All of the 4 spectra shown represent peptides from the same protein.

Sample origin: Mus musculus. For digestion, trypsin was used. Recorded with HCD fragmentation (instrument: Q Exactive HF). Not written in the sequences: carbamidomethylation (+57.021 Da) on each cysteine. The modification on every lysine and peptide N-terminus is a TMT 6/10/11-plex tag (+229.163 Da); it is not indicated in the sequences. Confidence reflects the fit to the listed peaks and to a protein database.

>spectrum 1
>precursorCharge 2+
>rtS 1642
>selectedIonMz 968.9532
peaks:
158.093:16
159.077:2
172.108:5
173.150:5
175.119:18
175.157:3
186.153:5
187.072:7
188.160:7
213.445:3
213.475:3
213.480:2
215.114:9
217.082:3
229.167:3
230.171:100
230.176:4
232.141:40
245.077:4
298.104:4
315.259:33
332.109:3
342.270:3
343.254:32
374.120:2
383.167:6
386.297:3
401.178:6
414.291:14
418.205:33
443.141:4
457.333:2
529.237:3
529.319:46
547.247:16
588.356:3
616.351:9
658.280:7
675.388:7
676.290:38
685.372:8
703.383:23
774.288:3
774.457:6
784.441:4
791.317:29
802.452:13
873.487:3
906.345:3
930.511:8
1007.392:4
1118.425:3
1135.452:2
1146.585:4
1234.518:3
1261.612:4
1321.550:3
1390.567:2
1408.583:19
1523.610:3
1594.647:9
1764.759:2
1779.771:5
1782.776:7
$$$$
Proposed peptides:
1) IADSSVQTDDEEGEGR, near certain
Ion assignments:
m/z 158.093: y1-17
m/z 159.077: int AD-28
m/z 175.119: y1
m/z 187.072: int AD
m/z 215.114: y2-17
m/z 217.082: int TD
m/z 230.171: intact tag
m/z 232.141: y2
m/z 245.077: int DE
m/z 315.259: a1
m/z 332.109: int TDD
m/z 343.254: b1
m/z 374.120: int DEE
m/z 386.297: a2
m/z 401.178: y4-17
m/z 414.291: b2
m/z 418.205: y4
m/z 529.237: y5-18
m/z 529.319: b3
m/z 547.247: y5
m/z 588.356: a4
m/z 616.351: b4
m/z 658.280: y6-18
m/z 675.388: a5
m/z 676.290: y6
m/z 685.372: b5-18
m/z 703.383: b5
m/z 774.288: y7-17
m/z 774.457: a6
m/z 784.441: b6-18
m/z 791.317: y7
m/z 802.452: b6
m/z 906.345: y8
m/z 930.511: b7
m/z 1007.392: y9
m/z 1118.425: y10-17
m/z 1135.452: y10
m/z 1146.585: b9
m/z 1234.518: y11
m/z 1261.612: b10
m/z 1321.550: y12
m/z 1390.567: y13-18
m/z 1408.583: y13
m/z 1523.610: y14
m/z 1594.647: y15

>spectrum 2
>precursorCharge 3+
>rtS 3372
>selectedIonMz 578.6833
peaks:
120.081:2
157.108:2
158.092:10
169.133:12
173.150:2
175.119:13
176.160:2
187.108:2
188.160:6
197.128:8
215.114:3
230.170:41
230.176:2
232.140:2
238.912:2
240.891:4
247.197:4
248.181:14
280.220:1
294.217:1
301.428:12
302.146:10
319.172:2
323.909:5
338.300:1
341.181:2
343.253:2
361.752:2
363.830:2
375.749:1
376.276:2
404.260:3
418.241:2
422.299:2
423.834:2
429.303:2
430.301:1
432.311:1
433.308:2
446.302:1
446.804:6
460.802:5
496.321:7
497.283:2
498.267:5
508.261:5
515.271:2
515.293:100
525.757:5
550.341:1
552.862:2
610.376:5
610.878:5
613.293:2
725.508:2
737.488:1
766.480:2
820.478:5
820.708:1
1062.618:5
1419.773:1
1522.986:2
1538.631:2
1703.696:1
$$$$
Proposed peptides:
1) KYGLALDPVSGR, near certain
Ion assignments:
m/z 157.108: y1-18
m/z 158.092: y1-17
m/z 169.133: int PV-28
m/z 175.119: y1
m/z 187.108: int VS
m/z 197.128: int PV
m/z 215.114: y2-17
m/z 230.170: intact tag
m/z 232.140: y2
m/z 294.217: b1^2+
m/z 302.146: y3-17
m/z 319.172: y3
m/z 341.181: int PVSG
m/z 375.749: b2^2+
m/z 404.260: b3^2+
m/z 418.241: y4
m/z 460.802: b4^2+
m/z 496.321: b5^2+
m/z 497.283: y5-18
m/z 498.267: y5-17
m/z 515.293: y5
m/z 552.862: b6^2+
m/z 610.376: b7^2+
m/z 610.878: b7^2+ M+1
m/z 613.293: y6-17

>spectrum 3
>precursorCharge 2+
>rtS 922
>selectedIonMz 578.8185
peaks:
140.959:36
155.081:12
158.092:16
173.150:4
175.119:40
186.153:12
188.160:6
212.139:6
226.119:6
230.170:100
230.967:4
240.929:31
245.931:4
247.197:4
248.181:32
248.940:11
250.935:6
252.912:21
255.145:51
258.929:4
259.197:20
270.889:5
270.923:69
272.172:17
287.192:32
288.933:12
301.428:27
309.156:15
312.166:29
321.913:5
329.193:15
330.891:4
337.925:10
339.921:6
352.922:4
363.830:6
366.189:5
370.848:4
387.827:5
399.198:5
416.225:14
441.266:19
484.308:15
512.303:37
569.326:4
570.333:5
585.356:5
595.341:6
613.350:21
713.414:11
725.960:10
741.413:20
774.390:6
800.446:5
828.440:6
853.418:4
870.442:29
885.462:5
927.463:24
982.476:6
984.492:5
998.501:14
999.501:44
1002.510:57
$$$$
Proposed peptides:
1) GPGATQSGPR, near certain
Ion assignments:
m/z 158.092: y1-17
m/z 175.119: y1
m/z 226.119: int PGA
m/z 230.170: intact tag
m/z 255.145: y2-17
m/z 259.197: a1
m/z 272.172: y2
m/z 287.192: b1
m/z 312.166: y3-17
m/z 329.193: y3
m/z 399.198: y4-17
m/z 416.225: y4
m/z 441.266: b3
m/z 484.308: a4
m/z 512.303: b4
m/z 585.356: a5
m/z 595.341: b5-18
m/z 613.350: b5
m/z 713.414: a6
m/z 741.413: b6
m/z 800.446: a7
m/z 828.440: b7
m/z 853.418: y9-17
m/z 870.442: y9
m/z 885.462: b8

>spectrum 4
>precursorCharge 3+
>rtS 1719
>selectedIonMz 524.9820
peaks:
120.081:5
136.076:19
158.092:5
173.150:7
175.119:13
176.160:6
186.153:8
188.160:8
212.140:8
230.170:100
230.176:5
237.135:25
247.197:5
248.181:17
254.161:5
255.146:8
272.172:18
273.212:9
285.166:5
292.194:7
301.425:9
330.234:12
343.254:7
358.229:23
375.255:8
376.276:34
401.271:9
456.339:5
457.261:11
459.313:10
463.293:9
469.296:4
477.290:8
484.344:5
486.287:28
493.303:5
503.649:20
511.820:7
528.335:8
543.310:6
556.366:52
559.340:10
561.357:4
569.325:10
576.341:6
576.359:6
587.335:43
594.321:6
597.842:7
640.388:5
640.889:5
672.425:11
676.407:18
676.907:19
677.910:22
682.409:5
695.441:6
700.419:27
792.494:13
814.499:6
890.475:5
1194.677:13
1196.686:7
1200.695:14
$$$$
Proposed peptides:
1) QQTLPRPM[Oxidation]K, near certain
Ion assignments:
m/z 230.170: intact tag
m/z 330.234: a1
m/z 358.229: b1
m/z 376.276: y1
m/z 459.313: y2-64
m/z 477.290: b6^2+
m/z 486.287: b2
m/z 503.649: prec-64^3+
m/z 556.366: y3-64
m/z 559.340: a3
m/z 569.325: b3-18
m/z 587.335: b3
m/z 672.425: a4
m/z 682.409: b4-18
m/z 700.419: b4

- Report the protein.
  Protein bassoon (Bsn, O88737).